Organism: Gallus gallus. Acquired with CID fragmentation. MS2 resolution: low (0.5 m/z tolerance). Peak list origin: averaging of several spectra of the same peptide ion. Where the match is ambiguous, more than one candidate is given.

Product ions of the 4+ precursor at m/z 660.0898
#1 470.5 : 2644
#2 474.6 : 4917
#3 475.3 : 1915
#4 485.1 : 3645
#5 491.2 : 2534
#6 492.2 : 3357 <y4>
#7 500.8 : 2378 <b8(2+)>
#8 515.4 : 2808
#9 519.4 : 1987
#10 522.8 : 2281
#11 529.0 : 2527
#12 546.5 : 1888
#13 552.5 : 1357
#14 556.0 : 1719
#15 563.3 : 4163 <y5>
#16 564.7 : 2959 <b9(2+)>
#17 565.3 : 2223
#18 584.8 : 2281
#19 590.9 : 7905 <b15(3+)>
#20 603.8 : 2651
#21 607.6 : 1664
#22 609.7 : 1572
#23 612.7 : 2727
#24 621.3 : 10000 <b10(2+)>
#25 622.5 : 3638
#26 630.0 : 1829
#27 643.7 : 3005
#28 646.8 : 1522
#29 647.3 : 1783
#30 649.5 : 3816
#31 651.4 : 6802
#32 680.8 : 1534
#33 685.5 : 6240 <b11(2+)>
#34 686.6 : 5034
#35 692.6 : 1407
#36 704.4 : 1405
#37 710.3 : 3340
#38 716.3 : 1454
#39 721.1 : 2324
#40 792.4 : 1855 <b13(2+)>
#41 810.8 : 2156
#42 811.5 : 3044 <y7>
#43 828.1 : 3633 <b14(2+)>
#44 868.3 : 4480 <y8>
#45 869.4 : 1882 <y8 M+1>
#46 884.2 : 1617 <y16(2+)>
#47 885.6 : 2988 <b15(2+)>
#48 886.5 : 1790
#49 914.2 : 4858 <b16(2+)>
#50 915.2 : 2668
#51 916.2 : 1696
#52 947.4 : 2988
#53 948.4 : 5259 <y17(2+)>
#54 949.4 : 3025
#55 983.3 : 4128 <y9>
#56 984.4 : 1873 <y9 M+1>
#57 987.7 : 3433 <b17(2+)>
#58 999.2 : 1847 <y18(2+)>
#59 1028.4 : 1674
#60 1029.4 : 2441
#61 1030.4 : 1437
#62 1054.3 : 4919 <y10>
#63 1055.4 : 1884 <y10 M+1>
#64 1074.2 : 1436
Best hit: RKPQMTEEQIKTIADGFTAMVDK
Conf.: 0.99
Formula: C113H189N31O37S2 | Protein: Albumin (ALB, P19121) | Residues: 563-585 | Organism: Gallus gallus | Stretches of unproven order: R1-M5, T12-I13, M20-K23